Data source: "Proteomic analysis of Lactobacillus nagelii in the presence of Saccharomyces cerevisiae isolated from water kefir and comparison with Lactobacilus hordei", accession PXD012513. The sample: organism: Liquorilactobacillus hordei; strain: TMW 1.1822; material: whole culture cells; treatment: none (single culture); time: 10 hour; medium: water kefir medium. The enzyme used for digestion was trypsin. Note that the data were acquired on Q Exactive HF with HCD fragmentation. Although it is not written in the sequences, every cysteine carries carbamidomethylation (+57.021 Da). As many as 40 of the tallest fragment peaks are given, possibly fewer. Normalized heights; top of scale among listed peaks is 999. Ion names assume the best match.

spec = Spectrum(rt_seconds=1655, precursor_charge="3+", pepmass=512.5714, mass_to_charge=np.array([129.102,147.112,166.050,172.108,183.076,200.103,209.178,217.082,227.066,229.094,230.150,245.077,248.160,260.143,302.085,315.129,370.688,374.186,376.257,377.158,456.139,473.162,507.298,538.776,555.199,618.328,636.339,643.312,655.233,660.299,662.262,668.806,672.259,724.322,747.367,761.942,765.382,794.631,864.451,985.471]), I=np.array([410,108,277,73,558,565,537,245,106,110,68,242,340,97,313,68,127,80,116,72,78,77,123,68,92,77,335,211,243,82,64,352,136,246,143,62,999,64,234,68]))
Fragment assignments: 147.112 [y1], 248.160 [y2], 376.257 [y3], 507.298 [y4], 636.339 [y5], 765.382 [y6], 864.451 [y7], 668.806 [y11 2+], 200.103 [b2], 315.129 [b3], 672.259 [b6], 129.102 [y1-H2O], 230.150 [y2-H2O], 618.328 [y5-H2O], 747.367 [y6-H2O], 374.186 [y6-H2O 2+], 660.299 [y11-NH3 2+], 724.322 [y12-NH3 2+], 183.076 [b2-NH3], 655.233 [b6-NH3], 172.108 [a2], 217.082 [int DE-CO], 227.066 [int DE-H2O], 229.094 [int NN], 245.077 [int DE], 260.143 [int MK], 473.162 [int DENN]
Ranked matches:
  AQDENNVEEMKTK (confidence 99%)
Molecular formula: C61H102N18O26S; Mass error: -0.6 ppm; Organism: Liquorilactobacillus hordei; Stretches of unproven order: A1-Q2, E4-N6